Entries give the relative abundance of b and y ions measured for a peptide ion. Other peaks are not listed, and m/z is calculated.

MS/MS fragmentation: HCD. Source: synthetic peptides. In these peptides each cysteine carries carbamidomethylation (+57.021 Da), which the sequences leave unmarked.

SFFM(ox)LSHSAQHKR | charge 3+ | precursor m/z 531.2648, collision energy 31
<pre>
175.119 : 16.8 (y1)
220.640 : 1.0 (y3^2)
235.108 : 23.3 (b2)
303.214 : 2.4 (y2)
363.704 : 4.4 (y6^2)
382.176 : 5.0 (b3)
432.233 : 13.1 (y7^2)
440.273 : 4.9 (y3)
475.749 : 17.0 (y8^2)
529.212 : 2.1 (b4)
532.291 : 28.9 (y9^2)
568.331 : 3.6 (y4)
605.809 : 34.9 (y10^2)
639.369 : 5.4 (y5)
679.343 : 100.0 (y11^2)
726.401 : 11.9 (y6)
752.878 : 4.5 (y12^2)
863.459 : 5.2 (y7)
950.492 : 4.5 (y8)
1063.576 : 3.4 (y9)
</pre>

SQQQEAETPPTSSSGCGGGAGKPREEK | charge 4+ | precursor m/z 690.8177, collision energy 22
<pre>
216.098 : 2.7 (b2)
344.156 : 1.2 (b3)
472.215 : 1.8 (b4)
492.900 : 0.2 (y15^3)
521.911 : 0.6 (y16^3)
587.944 : 1.3 (y18^3)
601.258 : 4.0 (b5)
620.295 : 100.0 (y19^3)
623.304 : 0.5 (y12^2)
651.815 : 1.8 (y13^2)
653.978 : 10.7 (y20^3)
672.295 : 3.1 (b6)
695.331 : 2.3 (y14^2)
696.992 : 1.0 (y21^3)
720.671 : 1.9 (y22^3)
738.847 : 3.0 (y15^2)
763.685 : 0.6 (y23^3)
782.363 : 2.9 (y16^2)
801.337 : 6.2 (b7)
806.371 : 0.7 (y24^3)
829.038 : 0.3 (b25^3)
832.886 : 2.0 (y17^2)
849.058 : 1.7 (y25^3)
881.413 : 17.8 (y18^2)
902.385 : 16.1 (b8)
929.939 : 13.7 (y19^2)
980.463 : 1.2 (y20^2)
1044.984 : 0.4 (y21^2)
</pre>

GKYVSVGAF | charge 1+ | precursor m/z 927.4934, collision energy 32
<pre>
166.086 : 18.7 (y1)
186.124 : 65.4 (b2)
349.187 : 79.5 (b3)
448.255 : 100.0 (b4)
535.287 : 65.2 (b5)
634.356 : 60.4 (b6)
762.414 : 34.0 (b8)
</pre>

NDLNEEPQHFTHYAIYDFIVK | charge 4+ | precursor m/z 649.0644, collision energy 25
<pre>
147.113 : 12.8 (y1)
230.077 : 60.9 (b2)
343.161 : 27.1 (b3)
506.334 : 5.3 (y4)
626.989 : 22.0 (y15^3)
670.004 : 10.2 (y16^3)
713.018 : 17.8 (y17^3)
751.032 : 100.0 (y18^3)
784.424 : 15.0 (y6)
788.727 : 92.0 (y19^3)
827.069 : 30.2 (y20^3)
897.508 : 16.0 (y7)
939.981 : 28.4 (y15^2)
968.545 : 12.7 (y8)
1004.502 : 8.1 (y16^2)
1131.609 : 10.1 (y9)
</pre>

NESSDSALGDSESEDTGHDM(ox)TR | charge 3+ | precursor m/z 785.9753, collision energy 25
<pre>
244.093 : 42.3 (b2)
331.125 : 7.9 (b3)
417.182 : 1.9 (y7^2)
418.157 : 1.7 (b4)
423.202 : 2.1 (y3)
533.184 : 4.0 (b5)
582.733 : 1.7 (y10^2)
620.216 : 2.6 (b6)
675.288 : 1.8 (y5)
690.770 : 11.1 (y12^2)
691.253 : 6.1 (b7)
732.309 : 4.3 (y6)
748.284 : 6.7 (y13^2)
776.794 : 68.2 (y14^2)
804.337 : 4.9 (b8)
833.336 : 47.7 (y15^2)
868.855 : 22.8 (y16^2)
912.371 : 28.6 (y17^2)
948.384 : 1.5 (y8)
969.885 : 24.4 (y18^2)
1013.401 : 41.2 (y19^2)
1056.917 : 100.0 (y20^2)
1077.427 : 1.7 (y9)
1164.459 : 3.5 (y10)
1380.533 : 1.4 (y12)
1552.582 : 3.7 (y14)
</pre>

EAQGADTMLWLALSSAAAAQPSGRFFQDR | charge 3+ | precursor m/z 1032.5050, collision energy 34
<pre>
175.119 : 62.8 (y1)
201.087 : 10.8 (b2)
329.146 : 8.6 (b3)
761.381 : 7.5 (y14^2)
804.898 : 15.5 (y15^2)
848.414 : 43.9 (y16^2)
904.956 : 35.1 (y17^2)
940.474 : 80.5 (y18^2)
997.016 : 66.7 (y19^2)
1090.056 : 100.0 (y20^2)
1146.598 : 47.2 (y21^2)
1212.118 : 40.2 (y22^2)
1262.642 : 36.9 (y23^2)
1320.155 : 43.0 (y24^2)
1355.674 : 12.4 (y25^2)
1384.185 : 42.5 (y26^2)
</pre>

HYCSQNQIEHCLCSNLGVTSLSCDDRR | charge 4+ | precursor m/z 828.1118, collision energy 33
<pre>
166.114 : 72.1 (y2^2)
175.119 : 49.8 (y1)
223.627 : 14.9 (y3^2)
301.130 : 100.0 (b2)
331.220 : 39.8 (y2)
395.650 : 19.2 (b6^2)
446.247 : 16.4 (y3)
459.680 : 18.4 (b7^2)
555.254 : 20.6 (y9^2)
633.299 : 41.0 (y11^2)
649.273 : 17.1 (b10^2)
689.841 : 17.2 (y12^2)
717.323 : 48.0 (y18^3)
729.288 : 25.8 (b11^2)
790.378 : 31.0 (y14^2)
870.394 : 41.8 (y15^2)
926.936 : 47.9 (y16^2)
950.429 : 31.1 (y24^3)
966.383 : 16.9 (b15^2)
1003.773 : 24.5 (y25^3)
1006.951 : 68.0 (y17^2)
1008.453 : 21.9 (y8)
1031.436 : 25.7 (b8)
1051.435 : 16.4 (b17^2)
1075.480 : 68.9 (y18^2)
1140.002 : 23.8 (y19^2)
1160.479 : 30.9 (b9)
1317.594 : 17.2 (y22^2)
</pre>

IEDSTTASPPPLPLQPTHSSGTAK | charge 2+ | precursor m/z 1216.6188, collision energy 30
<pre>
218.150 : 1.6 (y2)
243.134 : 2.9 (b2)
358.161 : 7.5 (b3)
376.219 : 1.9 (y4)
445.193 : 3.2 (b4)
463.251 : 3.4 (y5)
550.283 : 7.4 (y6)
612.323 : 3.4 (y12^2)
687.342 : 6.1 (y7)
717.391 : 2.5 (y14^2)
718.325 : 1.9 (b7)
765.917 : 34.3 (y15^2)
805.357 : 1.8 (b8)
814.444 : 100.0 (y16^2)
857.960 : 9.0 (y17^2)
885.442 : 41.0 (y9)
902.410 : 1.9 (b9)
1013.501 : 2.5 (y10)
1126.585 : 2.7 (y11)
1223.638 : 35.1 (y12)
1433.775 : 15.5 (y14)
1530.828 : 21.8 (y15)
1627.880 : 48.4 (y16)
1714.912 : 5.7 (y17)
</pre>

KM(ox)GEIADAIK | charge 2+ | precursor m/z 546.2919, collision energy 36
<pre>
147.113 : 100.0 (y1)
260.197 : 24.3 (y2)
276.138 : 6.4 (b2)
331.234 : 41.3 (y3)
381.179 : 7.6 (b7^2)
446.261 : 11.4 (y4)
462.202 : 5.8 (b4)
517.298 : 22.8 (y5)
575.286 : 15.5 (b5)
630.382 : 22.0 (y6)
646.323 : 13.1 (b6)
761.350 : 41.8 (b7)
816.446 : 66.6 (y8)
832.387 : 36.1 (b8)
945.471 : 5.7 (b9)
963.482 : 22.6 (y9)
</pre>

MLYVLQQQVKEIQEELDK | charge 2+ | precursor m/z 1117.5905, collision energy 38
<pre>
147.113 : 14.0 (y1)
245.132 : 92.1 (b2)
262.140 : 21.9 (y2)
375.224 : 16.7 (y3)
408.195 : 100.0 (b3)
504.266 : 13.4 (y4)
507.264 : 25.1 (b4)
620.348 : 7.5 (b5)
633.309 : 8.1 (y5)
748.406 : 2.2 (b6)
761.368 : 11.4 (y6)
864.462 : 3.8 (y14^2)
874.452 : 11.0 (y7)
876.465 : 2.0 (b7)
1003.494 : 12.8 (y8)
1004.523 : 4.7 (b8)
1103.592 : 1.8 (b9)
1131.589 : 15.6 (y9)
1230.658 : 9.1 (y10)
1358.716 : 2.4 (y11)
1360.729 : 2.6 (b11)
1486.775 : 2.1 (y12)
</pre>